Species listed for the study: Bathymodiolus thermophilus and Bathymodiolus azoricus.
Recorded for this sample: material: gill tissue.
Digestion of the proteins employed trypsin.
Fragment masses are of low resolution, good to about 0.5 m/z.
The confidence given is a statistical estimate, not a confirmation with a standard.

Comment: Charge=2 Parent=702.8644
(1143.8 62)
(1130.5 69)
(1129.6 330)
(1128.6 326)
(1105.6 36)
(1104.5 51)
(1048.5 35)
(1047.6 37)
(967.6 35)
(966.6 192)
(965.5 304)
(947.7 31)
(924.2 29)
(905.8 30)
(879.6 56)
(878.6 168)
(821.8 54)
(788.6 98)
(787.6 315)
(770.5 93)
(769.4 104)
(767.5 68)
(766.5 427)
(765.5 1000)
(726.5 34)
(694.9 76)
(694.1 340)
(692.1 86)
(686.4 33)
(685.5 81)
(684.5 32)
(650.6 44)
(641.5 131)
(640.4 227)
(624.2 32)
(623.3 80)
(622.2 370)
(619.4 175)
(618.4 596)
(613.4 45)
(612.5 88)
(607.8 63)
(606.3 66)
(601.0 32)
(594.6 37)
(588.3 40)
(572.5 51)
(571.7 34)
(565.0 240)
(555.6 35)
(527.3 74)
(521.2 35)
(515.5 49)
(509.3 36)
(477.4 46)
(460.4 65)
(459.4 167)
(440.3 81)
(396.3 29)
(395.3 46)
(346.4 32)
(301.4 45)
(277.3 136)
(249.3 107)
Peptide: YLYSLFPYGPGK (near certain)
Mass error: +1.2 ppm
Cleavages seen: 8 of 11
Interpreted peaks: 301.4 (y3 +PGK), 521.2 (y5 +YG), 618.4 (y6 +P), 765.5 (y7 +F), 878.6 (y8 +L), 965.5 (y9 +S), 1128.6 (y10 +Y), 565.0 (y10(2+)), 277.3 (b2 +YL), 440.3 (b3 +Y), 527.3 (b4 +S), 640.4 (b5 +L), 787.6 (b6 +F), 1047.6 (b8 +PY), 1104.5 (b9 +G), 509.3 (b4-H2O), 769.4 (b6-H2O), 249.3 (a2), 612.5 (a5 or y11-H2O(2+)), 694.1 (prec-H2O(2+)), 619.4 (y6 13C), 766.5 (y7 13C), 788.6 (b6 13C), 879.6 (y8 13C), 966.6 (y9 13C), 1105.6 (b9 13C)